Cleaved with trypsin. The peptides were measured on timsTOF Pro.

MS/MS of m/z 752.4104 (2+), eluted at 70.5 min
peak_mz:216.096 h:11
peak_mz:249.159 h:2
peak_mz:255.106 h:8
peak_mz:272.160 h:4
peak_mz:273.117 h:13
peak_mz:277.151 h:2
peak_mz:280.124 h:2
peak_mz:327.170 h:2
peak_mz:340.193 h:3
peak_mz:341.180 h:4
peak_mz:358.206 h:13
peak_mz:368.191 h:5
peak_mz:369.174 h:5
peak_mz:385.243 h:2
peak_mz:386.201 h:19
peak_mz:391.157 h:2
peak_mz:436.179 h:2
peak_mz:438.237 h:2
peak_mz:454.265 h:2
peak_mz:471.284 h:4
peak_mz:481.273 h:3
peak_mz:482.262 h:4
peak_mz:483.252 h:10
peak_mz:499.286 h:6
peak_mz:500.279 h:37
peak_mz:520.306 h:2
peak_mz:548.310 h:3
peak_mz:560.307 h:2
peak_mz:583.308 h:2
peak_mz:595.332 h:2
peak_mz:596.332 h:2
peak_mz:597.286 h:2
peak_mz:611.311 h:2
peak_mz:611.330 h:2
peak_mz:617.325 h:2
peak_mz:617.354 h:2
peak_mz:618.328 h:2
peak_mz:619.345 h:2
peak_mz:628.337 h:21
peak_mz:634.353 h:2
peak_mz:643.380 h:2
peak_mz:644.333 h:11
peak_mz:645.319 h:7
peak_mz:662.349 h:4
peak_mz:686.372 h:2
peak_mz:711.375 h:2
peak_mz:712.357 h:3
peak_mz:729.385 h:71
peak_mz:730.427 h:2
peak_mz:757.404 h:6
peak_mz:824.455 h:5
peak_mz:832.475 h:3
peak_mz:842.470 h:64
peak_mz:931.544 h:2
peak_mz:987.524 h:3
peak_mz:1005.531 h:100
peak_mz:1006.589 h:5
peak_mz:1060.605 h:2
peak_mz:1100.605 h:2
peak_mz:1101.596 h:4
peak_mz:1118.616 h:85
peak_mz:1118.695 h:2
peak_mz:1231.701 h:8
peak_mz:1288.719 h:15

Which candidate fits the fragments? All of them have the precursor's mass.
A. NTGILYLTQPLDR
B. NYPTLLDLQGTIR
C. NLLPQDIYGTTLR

Select A (NTGILYLTQPLDR).

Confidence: 99%
Peak labels: b2 at 216.096 | internal LY-CO at 249.159 | b3-H2O at 255.106 | internal TGI at 272.160 | b3 at 273.117 | internal LY at 277.151 | a4 at 358.206 | b4-H2O at 368.191 | b4-NH3 at 369.174 | internal TGIL at 385.243 | b4 at 386.201 | b5-H2O at 481.273 | b5-NH3 at 482.262 | y4-NH3 at 483.252 | b5 at 499.286 | y4 at 500.279 | y5-NH3 at 611.311 | y5 at 628.337 | a6 at 634.353 | b6-H2O at 644.333 | b6-NH3 at 645.319 | b6 at 662.349 | y6-H2O at 711.375 | y6-NH3 at 712.357 | y6 at 729.385 | y7-H2O at 824.455 | y7 at 842.470 | y8 at 1005.531 | y9-H2O at 1100.605 | b10 at 1101.596 | y9 at 1118.616 | y10 at 1231.701 | y11 at 1288.719